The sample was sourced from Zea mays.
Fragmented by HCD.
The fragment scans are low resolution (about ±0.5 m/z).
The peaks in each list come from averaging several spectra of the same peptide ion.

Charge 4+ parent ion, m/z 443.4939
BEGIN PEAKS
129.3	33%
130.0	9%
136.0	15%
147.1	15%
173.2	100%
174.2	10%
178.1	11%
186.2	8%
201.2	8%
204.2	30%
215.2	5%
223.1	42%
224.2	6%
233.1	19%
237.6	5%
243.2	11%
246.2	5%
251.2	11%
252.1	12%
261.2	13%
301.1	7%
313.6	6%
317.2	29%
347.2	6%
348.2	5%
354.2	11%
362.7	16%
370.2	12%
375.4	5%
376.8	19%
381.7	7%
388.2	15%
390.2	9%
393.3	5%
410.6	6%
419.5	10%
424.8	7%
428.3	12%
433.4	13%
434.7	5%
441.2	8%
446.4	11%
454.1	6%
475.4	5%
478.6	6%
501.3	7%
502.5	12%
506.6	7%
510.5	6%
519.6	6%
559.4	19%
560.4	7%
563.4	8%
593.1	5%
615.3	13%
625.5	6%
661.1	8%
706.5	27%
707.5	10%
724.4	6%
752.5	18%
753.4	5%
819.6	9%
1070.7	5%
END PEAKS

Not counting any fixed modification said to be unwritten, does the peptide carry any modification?
No, there is none to report.

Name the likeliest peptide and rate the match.
SLSYHINHLFLELGK
How sure: secure

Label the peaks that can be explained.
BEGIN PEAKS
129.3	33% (y1-H2O)
130.0	9% (?)
136.0	15% (?)
147.1	15% (y1)
173.2	100% (a2)
174.2	10% (?)
178.1	11% (?)
186.2	8% (y2-H2O)
201.2	8% (b2)
204.2	30% (y2)
215.2	5% (?)
223.1	42% (?)
224.2	6% (?)
233.1	19% (?)
237.6	5% (?)
243.2	11% (?)
246.2	5% (?)
251.2	11% (?)
252.1	12% (?)
261.2	13% (?)
301.1	7% (?)
313.6	6% (?)
317.2	29% (y3)
347.2	6% (?)
348.2	5% (?)
354.2	11% (?)
362.7	16% (?)
370.2	12% (?)
375.4	5% (?)
376.8	19% (?)
381.7	7% (?)
388.2	15% (?)
390.2	9% (?)
393.3	5% (?)
410.6	6% (y7++)
419.5	10% (?)
424.8	7% (?)
428.3	12% (y4-H2O)
433.4	13% (?)
434.7	5% (?)
441.2	8% (?)
446.4	11% (y4)
454.1	6% (?)
475.4	5% (?)
478.6	6% (?)
501.3	7% (?)
502.5	12% (?)
506.6	7% (?)
510.5	6% (?)
519.6	6% (?)
559.4	19% (y5)
560.4	7% (y5 iso1)
563.4	8% (?)
593.1	5% (?)
615.3	13% (?)
625.5	6% (?)
661.1	8% (y11++)
706.5	27% (y6)
707.5	10% (y6 iso1)
724.4	6% (?)
752.5	18% (?)
753.4	5% (?)
819.6	9% (y7)
1070.7	5% (y9)
END PEAKS

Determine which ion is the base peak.
The peak at m/z 173.2 is a2: the first 2 residues (SL), charge 1+, minus CO.

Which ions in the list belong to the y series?
y1, y2, y3, y4, y5, y6, y7, y9 and y11.

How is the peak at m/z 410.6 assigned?
The ion y7++ gives the peak at m/z 410.6; it corresponds to the last 7 residues (LFLELGK), charge 2+.